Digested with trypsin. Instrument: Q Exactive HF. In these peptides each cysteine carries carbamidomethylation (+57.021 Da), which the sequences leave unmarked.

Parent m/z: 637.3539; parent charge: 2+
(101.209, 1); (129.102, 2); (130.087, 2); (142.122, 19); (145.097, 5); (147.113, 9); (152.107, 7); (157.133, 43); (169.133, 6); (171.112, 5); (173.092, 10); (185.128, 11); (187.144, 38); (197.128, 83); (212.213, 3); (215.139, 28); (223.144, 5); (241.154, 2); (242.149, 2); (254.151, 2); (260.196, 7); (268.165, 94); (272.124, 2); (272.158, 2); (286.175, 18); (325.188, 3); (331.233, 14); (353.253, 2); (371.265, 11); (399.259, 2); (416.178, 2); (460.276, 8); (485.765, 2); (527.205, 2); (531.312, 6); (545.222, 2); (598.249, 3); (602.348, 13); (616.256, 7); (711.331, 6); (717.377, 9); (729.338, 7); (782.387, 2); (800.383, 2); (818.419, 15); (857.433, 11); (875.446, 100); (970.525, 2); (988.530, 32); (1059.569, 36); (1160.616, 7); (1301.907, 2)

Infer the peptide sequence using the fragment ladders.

Neutral mass 1272.693 Da (precursor m/z 637.3539, 2+).

Here is the y series, read from the C-terminus and starting from water plus a proton (19.018):
y1 147.113: +128.095 = K
y2 260.196: +113.083 = L/I
y3 331.233: +71.037 = A
y4 460.276: +129.043 = E
y5 531.312: +71.036 = A
y6 602.348: +71.036 = A
y7 717.377: +115.029 = D
y8 818.419: +101.042 = T
y9 875.446: +57.027 = G
y10 988.530: +113.084 = L/I
y11 1059.569: +71.039 = A
y12 1160.616: +101.047 = T
Delta (MH+ - last y): 113.08 = L/I

b series, reading in from the N-terminus, initial value a proton (1.007):
b2 215.139: +214.132 = a gap consistent with L/I + T
b3 286.175: +71.036 = A
b4 399.259: +113.084 = L/I

The matched sequence, LTAIGTDAAEALK, has a theoretical mass of 1272.693 Da. The ladders do not distinguish L from I.

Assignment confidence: 99%
Identified fragments:
* 875.446 = y(9)
* 268.165 = b(3)-H2O
* 197.128 = b(2)-H2O
* 157.133 = internal AI-CO
* 187.144 = a(2)
* 1059.569 = y(11)
* 988.530 = y(10)
* 215.139 = b(2)
* 286.175 = b(3)
* 818.419 = y(8)
* 331.233 = y(3)
* 602.348 = y(6)
* 185.128 = internal AI
* 857.433 = y(9)-H2O
* 371.265 = a(4)
* 173.092 = internal TA
* 717.377 = y(7)
* 147.113 = y(1)
* 460.276 = y(4)
* 260.196 = y(2)
* 1160.616 = y(12)
* 531.312 = y(5)
* 145.097 = internal TA-CO
* 171.112 = internal IG
* 242.149 = internal AIG
* 485.765 = y(10)-H2O++
* 272.124 = internal AAE
* 399.259 = b(4)
* 272.158 = internal IGT
* 254.151 = internal IGT-H2O
* 130.087 = y(1)-NH3
* 970.525 = y(10)-H2O
* 129.102 = y(1)-H2O